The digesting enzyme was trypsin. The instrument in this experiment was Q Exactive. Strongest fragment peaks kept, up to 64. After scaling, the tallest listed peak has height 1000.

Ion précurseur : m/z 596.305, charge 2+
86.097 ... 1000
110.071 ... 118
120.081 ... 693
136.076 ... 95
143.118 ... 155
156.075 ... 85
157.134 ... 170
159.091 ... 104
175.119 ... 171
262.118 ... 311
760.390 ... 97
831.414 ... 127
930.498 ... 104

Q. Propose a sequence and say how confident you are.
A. FNVAWNVWR 0.99

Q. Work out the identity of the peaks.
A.
* 175.119 = y1
* 760.390 = y5
* 930.498 = y7
* 262.118 = b2
* 831.414 = b7
* 120.081 = Imm-F
* 159.091 = Imm-W

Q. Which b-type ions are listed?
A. b2 and b7.

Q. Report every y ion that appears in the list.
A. y1, y5 and y7.

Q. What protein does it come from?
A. Uncharacterized protein (THAPSDRAFT_20810, B8BQT4, Thalassiosira pseudonana), residues 133 to 141; number of other genes with the same peptide: 1.

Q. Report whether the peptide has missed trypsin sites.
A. None present.